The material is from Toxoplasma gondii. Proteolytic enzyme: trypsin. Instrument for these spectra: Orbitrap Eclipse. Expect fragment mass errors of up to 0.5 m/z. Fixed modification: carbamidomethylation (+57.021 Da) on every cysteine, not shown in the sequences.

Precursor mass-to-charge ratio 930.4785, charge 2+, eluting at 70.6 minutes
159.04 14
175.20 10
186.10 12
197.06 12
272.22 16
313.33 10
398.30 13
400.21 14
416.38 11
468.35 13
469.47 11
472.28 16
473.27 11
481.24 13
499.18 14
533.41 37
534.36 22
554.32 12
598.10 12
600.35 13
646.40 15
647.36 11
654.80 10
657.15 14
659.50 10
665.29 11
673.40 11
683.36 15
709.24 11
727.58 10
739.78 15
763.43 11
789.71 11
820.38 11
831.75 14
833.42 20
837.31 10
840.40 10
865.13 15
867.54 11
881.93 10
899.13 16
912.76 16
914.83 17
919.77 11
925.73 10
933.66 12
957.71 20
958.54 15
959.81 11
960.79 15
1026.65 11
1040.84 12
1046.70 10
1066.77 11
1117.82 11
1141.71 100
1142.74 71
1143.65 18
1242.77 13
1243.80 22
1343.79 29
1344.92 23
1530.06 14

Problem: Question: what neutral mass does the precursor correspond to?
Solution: 1858.942 Da, calculated as (m/z − 1.00728) × 2.

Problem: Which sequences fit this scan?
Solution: TGATGETTPSPTLLPNFR
Certainty: 0.99

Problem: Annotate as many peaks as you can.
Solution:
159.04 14 b2
175.20 10 y1
186.10 12 unknown
197.06 12 unknown
272.22 16 unknown
313.33 10 b4-H2O
398.30 13 unknown
400.21 14 unknown
416.38 11 unknown
468.35 13 unknown
469.47 11 unknown
472.28 16 unknown
473.27 11 unknown
481.24 13 unknown
499.18 14 b6-H2O
533.41 37 y4
534.36 22 unknown
554.32 12 unknown
598.10 12 unknown
600.35 13 b7-H2O
646.40 15 y5
647.36 11 unknown
654.80 10 unknown
657.15 14 unknown
659.50 10 unknown
665.29 11 unknown
673.40 11 unknown
683.36 15 unknown
709.24 11 unknown
727.58 10 unknown
739.78 15 unknown
763.43 11 unknown
789.71 11 unknown
820.38 11 unknown
831.75 14 unknown
833.42 20 unknown
837.31 10 unknown
840.40 10 unknown
865.13 15 unknown
867.54 11 unknown
881.93 10 unknown
899.13 16 unknown
912.76 16 unknown
914.83 17 unknown
919.77 11 unknown
925.73 10 unknown
933.66 12 unknown
957.71 20 y8
958.54 15 y8 13C
959.81 11 unknown
960.79 15 unknown
1026.65 11 y9-H2O
1040.84 12 unknown
1046.70 10 unknown
1066.77 11 unknown
1117.82 11 unknown
1141.71 100 y10
1142.74 71 y10 13C
1143.65 18 unknown
1242.77 13 y11
1243.80 22 unknown
1343.79 29 y12
1344.92 23 y12 13C
1530.06 14 y14

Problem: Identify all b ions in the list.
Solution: b2.

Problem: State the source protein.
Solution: Uncharacterized protein (TGME49_282040, S8F6P5), residues 389 to 406.

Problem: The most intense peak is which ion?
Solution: The peak at m/z 1141.71 belongs to y10, i.e. the last 10 residues (PSPTLLPNFR), charge 1+.